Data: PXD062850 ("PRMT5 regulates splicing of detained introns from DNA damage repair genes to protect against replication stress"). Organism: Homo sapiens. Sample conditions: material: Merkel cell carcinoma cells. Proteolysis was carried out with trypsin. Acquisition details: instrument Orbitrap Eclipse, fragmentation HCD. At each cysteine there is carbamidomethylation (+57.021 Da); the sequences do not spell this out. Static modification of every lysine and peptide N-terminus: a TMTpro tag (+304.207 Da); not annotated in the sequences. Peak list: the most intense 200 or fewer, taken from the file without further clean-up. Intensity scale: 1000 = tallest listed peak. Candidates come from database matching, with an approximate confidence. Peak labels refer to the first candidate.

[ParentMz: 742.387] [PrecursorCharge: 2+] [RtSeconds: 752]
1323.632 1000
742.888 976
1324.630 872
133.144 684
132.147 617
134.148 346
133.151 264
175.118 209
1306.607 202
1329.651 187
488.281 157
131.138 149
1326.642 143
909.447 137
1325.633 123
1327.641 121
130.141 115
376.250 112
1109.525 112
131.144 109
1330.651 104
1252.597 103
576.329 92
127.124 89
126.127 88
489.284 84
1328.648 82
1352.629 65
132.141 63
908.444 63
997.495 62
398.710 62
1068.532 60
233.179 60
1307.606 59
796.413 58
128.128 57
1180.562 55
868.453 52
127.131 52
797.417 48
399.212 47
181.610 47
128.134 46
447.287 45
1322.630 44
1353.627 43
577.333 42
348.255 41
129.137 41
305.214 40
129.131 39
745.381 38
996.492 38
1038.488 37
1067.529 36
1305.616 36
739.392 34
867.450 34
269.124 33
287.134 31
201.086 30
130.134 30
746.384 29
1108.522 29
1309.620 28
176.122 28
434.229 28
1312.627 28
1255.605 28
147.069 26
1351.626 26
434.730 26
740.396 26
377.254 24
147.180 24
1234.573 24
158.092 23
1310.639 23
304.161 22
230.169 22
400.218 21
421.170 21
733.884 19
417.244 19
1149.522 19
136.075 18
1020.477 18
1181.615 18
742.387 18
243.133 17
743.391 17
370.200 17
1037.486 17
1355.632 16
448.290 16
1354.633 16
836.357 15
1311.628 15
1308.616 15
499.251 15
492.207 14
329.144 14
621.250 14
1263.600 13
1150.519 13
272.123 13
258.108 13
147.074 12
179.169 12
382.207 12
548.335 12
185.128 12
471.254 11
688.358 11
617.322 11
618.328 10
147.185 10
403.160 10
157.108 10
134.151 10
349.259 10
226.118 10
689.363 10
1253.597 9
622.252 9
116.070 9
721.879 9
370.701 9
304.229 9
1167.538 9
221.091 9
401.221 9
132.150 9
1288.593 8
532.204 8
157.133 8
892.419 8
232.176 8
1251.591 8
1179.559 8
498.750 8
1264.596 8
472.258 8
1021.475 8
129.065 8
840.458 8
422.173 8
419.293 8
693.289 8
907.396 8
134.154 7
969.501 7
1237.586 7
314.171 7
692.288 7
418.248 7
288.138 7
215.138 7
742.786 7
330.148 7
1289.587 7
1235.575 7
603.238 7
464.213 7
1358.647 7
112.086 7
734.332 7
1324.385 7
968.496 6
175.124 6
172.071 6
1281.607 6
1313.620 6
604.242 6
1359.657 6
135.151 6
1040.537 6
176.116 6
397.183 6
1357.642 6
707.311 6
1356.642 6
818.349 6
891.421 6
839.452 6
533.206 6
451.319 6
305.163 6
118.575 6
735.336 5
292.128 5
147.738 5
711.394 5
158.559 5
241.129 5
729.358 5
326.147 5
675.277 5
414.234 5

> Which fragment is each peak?
175.118 y1 +R; 304.161 y2 +E; 417.244 y3 +L; 488.281 y4 +A; 617.322 y5 +E; 688.358 y6 +A; 745.381 y7 +G; 908.444 y8 +Y; 1037.486 y9 +E; 1108.522 y10 +A; 376.250 b1 +A; 447.287 b2 +A; 576.329 b3 +E; 739.392 b4 +Y; 796.413 b5 +G; 867.450 b6 +A; 996.492 b7 +E; 1067.529 b8 +A; 157.108 y1-H2O; 158.092 y1-NH3; 287.134 y2-NH3; 471.254 y4-NH3; 891.421 y8-NH3; 348.255 a1; 419.293 a2; 548.335 a3; 711.394 a4; 839.452 a6; 968.496 a7; 742.387 precursor²⁺; 258.108 internal GAE; 272.123 internal AEA; 292.128 internal YGA; 314.171 internal EAL; 329.144 internal GAEA; 421.170 internal AEYG; 112.086 imm R-NH3; 136.075 imm Y; 305.214 tag ion; 126.127 tag reporter; 127.124 tag reporter; 127.131 tag reporter; 128.128 tag reporter; 128.134 tag reporter; 129.131 tag reporter; 129.137 tag reporter; 130.134 tag reporter; 130.141 tag reporter; 131.138 tag reporter; 131.144 tag reporter; 132.141 tag reporter; 132.147 tag reporter; 132.150 tag reporter; 133.144 tag reporter; 133.151 tag reporter; 134.148 tag reporter; 134.151 tag reporter; 134.154 tag reporter; 135.151 tag reporter; 176.122 y1 13C; 288.138 y2-NH3 13C; 305.163 y2 13C; 330.148 internal GAEA 13C; 349.259 a1 13C; 377.254 b1 13C; 418.248 y3 13C; 422.173 internal AEYG 13C; 448.290 b2 13C; 489.284 y4 13C; 577.333 b3 13C; 689.363 y6 13C; 740.396 b4 13C; 746.384 y7 13C; 797.417 b5 13C; 969.501 a7 13C

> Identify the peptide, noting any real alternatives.
AAEYGAEALER
Estimated probability: 99%

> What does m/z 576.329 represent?
Ion b3 is the peak at m/z 576.329: the first 3 residues (AAE), charge 1+.

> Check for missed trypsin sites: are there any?
No site was missed.

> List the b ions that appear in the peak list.
b1, b2, b3, b4, b5, b6, b7 and b8.

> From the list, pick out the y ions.
y1, y2, y3, y4, y5, y6, y7, y8, y9 and y10.